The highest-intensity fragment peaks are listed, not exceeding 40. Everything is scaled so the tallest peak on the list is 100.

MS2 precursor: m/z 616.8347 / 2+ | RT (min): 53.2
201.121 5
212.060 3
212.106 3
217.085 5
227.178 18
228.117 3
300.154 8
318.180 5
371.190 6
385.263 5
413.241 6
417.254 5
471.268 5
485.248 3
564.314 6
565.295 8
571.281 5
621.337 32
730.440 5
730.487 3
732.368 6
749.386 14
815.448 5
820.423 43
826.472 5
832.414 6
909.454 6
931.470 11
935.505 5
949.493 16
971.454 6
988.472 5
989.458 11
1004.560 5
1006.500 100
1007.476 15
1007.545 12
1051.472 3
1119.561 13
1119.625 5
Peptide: LLGEAQGFIER (very strong)
Mods: none | Elemental formula: C55H89N15O17 | Precursor mass error: -1.0 ppm | Explained intensity: 66% | Taxon: Oncorhynchus mykiss
Peak assignments: 227.18: b2, 300.15: LGE internal, 318.18: GFI internal, 413.24: b4, 417.25: y3, 564.31: y4, 621.34: y5, 732.37: y6-NH3, 749.39: y6, 820.42: y7, 931.47: y8-H2O, 988.47: y9-H2O, 989.46: y9-NH3, 1006.50: y9, 1119.56: y10

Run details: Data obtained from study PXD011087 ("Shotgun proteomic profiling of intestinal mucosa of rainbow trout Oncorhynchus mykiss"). Sample from Oncorhynchus mykiss. Sample details: material: posterior intestinal mucosa; treatment: Yersinia ruckeri biotype 1 (CSF007-82) bath exposure; time: 3 days post exposure; extract: FASP tryptic digest. The digestion used trypsin. The instrument used was TripleTOF 5600.